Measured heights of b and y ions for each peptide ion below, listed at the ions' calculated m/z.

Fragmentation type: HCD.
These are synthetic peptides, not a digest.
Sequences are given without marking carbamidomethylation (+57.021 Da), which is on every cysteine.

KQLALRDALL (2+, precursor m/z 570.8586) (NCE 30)
132.102	155	y1
245.186	113	y2
257.161	183	b2
370.245	155	b3
413.251	155	b7++
441.282	56	b4
448.769	295	b8++
505.311	717	b9++
506.811	28	y9++
587.351	113	y5
700.435	155	y6
710.467	14	b6
771.472	464	y7
825.494	28	b7
884.556	999	y8
896.531	84	b8
1009.615	70	b9
1012.615	647	y9

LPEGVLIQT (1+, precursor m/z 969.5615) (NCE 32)
211.144	90	b2
248.124	80	y2
340.187	80	b3
361.208	20	y3
397.208	200	b4
474.292	10	y4
496.277	999	b5
609.361	819	b6
722.445	180	b7
850.503	60	b8
856.477	50	y8

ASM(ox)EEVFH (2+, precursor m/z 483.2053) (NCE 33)
156.077	999	y1
159.076	170	b2
303.145	539	y2
402.214	130	y3
404.171	80	y6++
447.687	110	y7++
531.256	180	y4
660.299	470	y5
807.334	150	y6
894.366	60	y7

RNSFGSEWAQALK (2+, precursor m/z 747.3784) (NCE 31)
147.113	739	y1
260.197	649	y2
331.234	539	y3
358.183	40	b3
389.678	30	b7++
459.293	180	y4
482.717	340	b8++
505.252	90	b4
518.236	599	b9++
530.330	170	y5
562.273	70	b5
582.265	310	b10++
617.784	559	b11++
649.305	90	b6
674.326	60	b12++
716.409	170	y6
778.348	999	b7
845.452	30	y7
964.427	519	b8
989.505	60	y9
1035.464	779	b9
1163.523	529	b10
1223.605	50	y11
1234.560	799	b11
1347.644	500	b12

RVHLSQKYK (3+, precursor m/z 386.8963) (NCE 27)
147.113	240	y1
197.121	230	b3++
253.664	140	b4++
256.177	100	b2
297.180	170	b5++
310.176	100	y2
327.184	30	y5++
361.209	50	b6++
383.727	160	y6++
393.236	999	b3
425.256	120	b7++
438.271	110	y3
506.320	90	b4
506.788	170	b8++
566.330	90	y4
593.352	50	b5
653.362	509	y5
721.410	100	b6
766.446	100	y6

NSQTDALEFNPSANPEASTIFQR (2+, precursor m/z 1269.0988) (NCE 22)
175.119	120	y1
303.178	110	y2
330.141	40	b3
431.188	60	b4
450.246	370	y3
546.215	80	b5
563.330	70	y4
617.253	130	b6
664.378	110	y5
730.337	220	b7
751.410	210	y6
822.447	120	y7
859.379	250	b8
951.489	20	y8
960.976	10	y17++
996.495	20	y18++
1006.448	260	b9
1048.542	719	y9
1120.491	460	b10
1162.585	400	y10
1168.561	60	y21++
1212.077	20	y22++
1217.543	40	b11
1233.622	100	y11
1304.575	30	b12
1320.654	70	y12
1375.612	110	b13
1417.707	999	y13
1489.655	220	b14
1531.750	380	y14
1678.818	230	y15
1715.751	20	b16
1786.788	40	b17
1807.861	160	y16
1873.820	10	b18
1920.945	40	y17
1991.982	20	y18

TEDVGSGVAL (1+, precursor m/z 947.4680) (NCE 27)
203.139	60	y2
231.098	70	b2
302.207	10	y3
346.124	320	b3
359.229	20	y4
445.193	200	b4
446.261	80	y5
502.214	150	b5
503.282	280	y6
589.246	200	b6
602.351	120	y7
646.268	569	b7
745.336	999	b8
816.373	400	b9

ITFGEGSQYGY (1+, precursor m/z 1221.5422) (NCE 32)
182.081	380	y1
215.139	350	b2
239.103	589	y2
402.166	999	y3
419.229	410	b4
548.271	569	b5
605.293	220	b6
692.325	200	b7
820.384	529	b8
860.342	250	y8
983.447	280	b9

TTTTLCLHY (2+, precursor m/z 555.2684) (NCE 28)
182.081	260	y1
203.103	559	b2
319.140	280	y2
432.224	90	y3
454.221	50	y7++
592.255	250	y4
705.339	320	y5
806.387	559	y6
907.434	999	y7
1008.482	80	y8

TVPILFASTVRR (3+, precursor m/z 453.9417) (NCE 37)
175.119	420	y1
201.123	190	b2
309.688	40	y5++
331.220	20	y2
345.206	90	y6++
418.741	360	y7++
430.288	20	y3
475.283	999	y8++
531.336	40	y4
531.825	490	y9++
580.351	509	y10++
618.368	100	y5
689.405	180	y6
836.474	150	y7
949.558	90	y8

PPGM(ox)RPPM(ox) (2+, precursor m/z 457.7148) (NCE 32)
166.053	30	y1
195.113	89	b2
263.106	45	y2
360.159	164	y3
409.188	999	y7++
516.260	60	y4
555.271	45	b5
663.295	75	y5
720.317	358	y6
817.370	462	y7

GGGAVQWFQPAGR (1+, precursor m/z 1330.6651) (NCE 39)
172.072	200	b3
175.119	509	y1
232.140	110	y2
243.109	999	b4
342.177	819	b5
400.230	789	y4
470.236	280	b6
528.289	100	y5
656.315	320	b7
675.357	180	y6
803.383	180	b8
861.437	170	y7
989.495	110	y8

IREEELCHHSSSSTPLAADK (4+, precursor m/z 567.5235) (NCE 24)
147.113	30	y1
262.140	30	y2
307.679	999	y6++
333.177	60	y3
358.203	60	y7++
404.214	250	y4
460.210	50	b11+++
489.221	90	b12+++
517.298	150	y5
518.232	70	b13+++
534.251	20	b8++
551.914	130	b14+++
584.265	10	b15+++
602.780	40	b9++
614.351	969	y6
646.296	40	b10++
657.320	30	b5
669.326	20	y13++
689.812	50	b11++
715.398	50	y7
733.328	140	b12++
749.341	20	y14++
776.844	190	b13++
802.430	20	y8
827.368	390	b14++
889.463	20	y9
932.436	10	b16++

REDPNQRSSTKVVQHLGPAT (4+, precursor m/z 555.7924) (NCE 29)
120.066	230	y1
288.155	80	y3
345.177	40	y4
401.178	400	b3
458.261	20	y5
466.908	70	b12+++
499.930	20	b13+++
542.617	20	b14+++
586.276	60	b10++
588.303	300	b15+++
595.320	40	y6
607.331	210	y17+++
625.998	260	b16+++
645.005	999	b17+++
645.673	440	y18+++
650.324	170	b11++
677.356	40	b18+++
699.858	40	b12++
701.035	519	b19+++
723.378	30	y7
813.421	20	b14++
822.447	50	y8
881.951	10	b15++
921.515	10	y9